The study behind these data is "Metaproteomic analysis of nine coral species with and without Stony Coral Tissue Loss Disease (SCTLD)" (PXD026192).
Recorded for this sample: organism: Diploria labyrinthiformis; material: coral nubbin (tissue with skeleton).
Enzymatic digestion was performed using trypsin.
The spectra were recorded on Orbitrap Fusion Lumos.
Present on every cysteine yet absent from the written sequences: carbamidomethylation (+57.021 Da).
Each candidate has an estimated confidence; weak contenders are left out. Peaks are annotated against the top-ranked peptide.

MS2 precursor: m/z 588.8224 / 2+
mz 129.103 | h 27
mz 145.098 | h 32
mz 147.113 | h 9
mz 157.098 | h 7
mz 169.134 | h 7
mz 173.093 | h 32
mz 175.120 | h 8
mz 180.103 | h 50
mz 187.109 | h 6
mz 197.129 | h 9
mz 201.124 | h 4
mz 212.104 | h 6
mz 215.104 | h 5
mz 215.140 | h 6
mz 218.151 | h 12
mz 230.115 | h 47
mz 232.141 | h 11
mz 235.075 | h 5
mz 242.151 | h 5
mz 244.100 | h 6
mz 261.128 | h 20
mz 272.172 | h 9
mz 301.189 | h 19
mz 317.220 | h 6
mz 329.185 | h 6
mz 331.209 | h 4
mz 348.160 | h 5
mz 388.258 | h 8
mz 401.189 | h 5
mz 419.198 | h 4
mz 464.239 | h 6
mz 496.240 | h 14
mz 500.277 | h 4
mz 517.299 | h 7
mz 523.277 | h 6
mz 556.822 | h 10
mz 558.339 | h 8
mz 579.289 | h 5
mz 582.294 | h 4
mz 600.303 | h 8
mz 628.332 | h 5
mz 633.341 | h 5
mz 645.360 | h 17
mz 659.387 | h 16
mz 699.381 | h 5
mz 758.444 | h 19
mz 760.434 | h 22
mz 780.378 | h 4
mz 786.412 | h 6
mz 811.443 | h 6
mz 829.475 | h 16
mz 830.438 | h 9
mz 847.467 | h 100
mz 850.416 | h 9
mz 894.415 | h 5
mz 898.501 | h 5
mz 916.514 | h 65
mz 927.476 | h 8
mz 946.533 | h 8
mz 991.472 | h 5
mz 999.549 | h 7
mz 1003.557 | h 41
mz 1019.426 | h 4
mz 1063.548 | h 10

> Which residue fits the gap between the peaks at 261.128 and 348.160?
The residue mass of serine (S) is 87.032, which matches the gap of 87.032.

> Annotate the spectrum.
175.120 y1 +R; 758.444 y7; 829.475 y8 +A; 916.514 y9 +S; 261.128 b2 +M[Oxidation]L; 348.160 b3 +S; 419.198 b4 +A; 645.360 b6 +LL; 628.332 y6-NH3; 898.501 y9-H2O; 197.129 b2-CH4SO; 401.189 b4-H2O; 556.822 p-CH4SO^2

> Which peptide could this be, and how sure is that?
M[Oxidation]LSALLSGVNR
Confidence: 90%

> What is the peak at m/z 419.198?
m/z 419.198 represents b4, namely the first 4 residues (MLSA), charge 1+.